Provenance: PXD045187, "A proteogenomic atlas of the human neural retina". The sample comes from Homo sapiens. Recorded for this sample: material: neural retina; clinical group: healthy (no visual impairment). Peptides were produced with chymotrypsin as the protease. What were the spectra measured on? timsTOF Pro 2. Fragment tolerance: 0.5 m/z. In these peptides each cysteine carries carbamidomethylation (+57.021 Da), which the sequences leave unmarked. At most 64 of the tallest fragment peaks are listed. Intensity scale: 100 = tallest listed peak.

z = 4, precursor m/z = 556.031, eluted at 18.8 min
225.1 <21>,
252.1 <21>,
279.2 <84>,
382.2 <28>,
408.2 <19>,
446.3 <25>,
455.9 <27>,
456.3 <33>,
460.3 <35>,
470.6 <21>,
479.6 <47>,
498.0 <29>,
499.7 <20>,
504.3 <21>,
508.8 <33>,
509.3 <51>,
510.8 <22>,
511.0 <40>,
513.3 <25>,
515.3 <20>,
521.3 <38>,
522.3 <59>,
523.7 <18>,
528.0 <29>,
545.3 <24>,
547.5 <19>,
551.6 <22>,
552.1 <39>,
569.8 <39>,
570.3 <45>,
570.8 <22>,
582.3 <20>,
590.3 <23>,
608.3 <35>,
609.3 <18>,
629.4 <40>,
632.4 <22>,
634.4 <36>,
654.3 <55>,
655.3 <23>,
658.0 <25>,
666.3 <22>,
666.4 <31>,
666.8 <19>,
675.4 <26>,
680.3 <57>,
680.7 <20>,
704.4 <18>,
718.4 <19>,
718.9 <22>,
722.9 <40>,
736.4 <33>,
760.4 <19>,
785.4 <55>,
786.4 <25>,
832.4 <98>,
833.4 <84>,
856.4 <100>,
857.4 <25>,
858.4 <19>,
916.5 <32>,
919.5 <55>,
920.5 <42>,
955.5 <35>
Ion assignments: b2+ = 252.1, b4+ = 408.2, b12+++ = 456.3, b5-NH3+ or b9-H2O++ = 504.3, b9++ = 513.3, b5+ = 521.3, prec-H2O++++ = 551.6, b10++ = 569.8, b6+ = 608.3, b6+ iso1 = 609.3, y5+ = 654.3, y5+ iso1 = 655.3, b7-H2O+ = 718.4, b13++ = 718.9, b7+ = 736.4, y6+ = 785.4, y6+ iso1 = 786.4, y7+ = 856.4, y7+ iso1 = 857.4, y8+ = 955.5
Top hit: HNVGLSKCEIKVAMSKEQY, 0.99
Molecular formula: C95H157N27O30S2
Explained intensity: 31%
Bond coverage: 11 of 18
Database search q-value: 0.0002
Organism: Homo sapiens
Observed mass: 2220.095 Da
Order not fixed by the main ion series: H1-N2, V3-G4, C8-E9, S15-Y19